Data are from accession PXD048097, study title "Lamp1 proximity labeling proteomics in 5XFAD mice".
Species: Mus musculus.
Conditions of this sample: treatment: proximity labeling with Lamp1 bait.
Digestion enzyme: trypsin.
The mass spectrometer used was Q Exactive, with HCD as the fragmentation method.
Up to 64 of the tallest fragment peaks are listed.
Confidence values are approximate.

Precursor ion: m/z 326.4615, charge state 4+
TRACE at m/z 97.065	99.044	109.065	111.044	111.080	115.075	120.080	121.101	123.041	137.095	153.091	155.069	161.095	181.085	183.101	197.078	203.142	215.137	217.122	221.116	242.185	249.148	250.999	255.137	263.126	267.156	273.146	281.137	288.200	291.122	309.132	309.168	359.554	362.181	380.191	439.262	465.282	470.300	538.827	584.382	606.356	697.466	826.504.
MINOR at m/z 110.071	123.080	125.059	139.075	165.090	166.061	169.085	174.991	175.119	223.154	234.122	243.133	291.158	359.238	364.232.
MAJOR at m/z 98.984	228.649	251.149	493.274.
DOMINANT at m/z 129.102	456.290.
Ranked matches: {"LIHLEIKPAIR": 0.99}
Molecular formula: C61H107N17O14
Calculated monoisotopic mass: 1301.8183 Da
Precursor mass error: -1.1 ppm
Explained intensity: 38%
Protein: Dual specificity mitogen-activated protein kinase kinase 1 (Map2k1, P31938)
Position in protein: 98-108
Observed mass: 1301.817 Da
Ion assignments: 175.119 y1; 288.200 y2; 359.238 y3; 456.290 y4; 228.649 y4^2; 584.382 y5; 697.466 y6; 826.504 y7; 470.300 y8^2; 538.827 y9^2; 359.554 y9^3; 364.232 b3; 606.356 b5; 439.262 y4-17; 362.181 internal-HLE-18; 380.191 internal-HLE; 493.274 internal-IHLE; 110.071 immonium H